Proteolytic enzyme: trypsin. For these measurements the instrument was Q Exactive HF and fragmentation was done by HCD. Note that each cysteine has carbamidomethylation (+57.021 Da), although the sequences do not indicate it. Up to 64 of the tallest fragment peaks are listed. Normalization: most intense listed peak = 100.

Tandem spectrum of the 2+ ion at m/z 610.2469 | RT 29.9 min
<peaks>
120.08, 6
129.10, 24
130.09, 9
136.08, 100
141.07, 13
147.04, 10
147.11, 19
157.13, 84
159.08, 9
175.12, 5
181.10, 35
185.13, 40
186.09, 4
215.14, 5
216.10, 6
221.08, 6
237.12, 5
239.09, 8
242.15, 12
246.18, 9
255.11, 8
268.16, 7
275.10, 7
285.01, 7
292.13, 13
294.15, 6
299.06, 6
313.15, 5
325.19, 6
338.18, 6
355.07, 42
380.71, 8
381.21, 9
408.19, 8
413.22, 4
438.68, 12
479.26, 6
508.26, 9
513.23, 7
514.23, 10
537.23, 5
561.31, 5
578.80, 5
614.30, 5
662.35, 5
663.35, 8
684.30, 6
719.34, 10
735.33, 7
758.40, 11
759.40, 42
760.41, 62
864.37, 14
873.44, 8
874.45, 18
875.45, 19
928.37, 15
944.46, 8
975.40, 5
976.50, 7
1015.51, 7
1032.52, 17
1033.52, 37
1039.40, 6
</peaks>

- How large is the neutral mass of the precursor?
  Result 1218.479 Da; calc: (m/z − 1.00728) × 2.

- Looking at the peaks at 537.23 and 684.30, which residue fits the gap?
  The separation is 147.07, consistent with phenylalanine (F) at residue mass 147.07.

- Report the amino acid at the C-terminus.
  Lysine (K)

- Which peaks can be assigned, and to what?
  * 147.11 = y1
* 294.15 = y2
* 408.19 = y3
* 537.23 = y4
* 684.30 = y5
* 928.37 = y7
* 292.13 = b2
* 129.10 = y1-H2O
* 130.09 = y1-NH3
* 735.33 = y6-CH4SO
* 864.37 = y7-CH4SO
* 1039.40 = y8-NH3
* 275.10 = b2-NH3
* 120.08 = immonium F
* 136.08 = immonium Y

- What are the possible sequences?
  1. YQEDFENM[Oxidation]K (prob. 99%)

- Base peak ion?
  Assignment for m/z 136.08: immonium Y, i.e. the immonium ion of tyrosine.

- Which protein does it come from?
  Nebulin (Neb, A0A571BF58), residues 307 to 315; number of other genes with the same peptide: 1.

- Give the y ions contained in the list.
  y1, y2, y3, y4, y5 and y7.

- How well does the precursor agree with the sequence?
  theoretical_mz=610.2504; error=-5.8 ppm.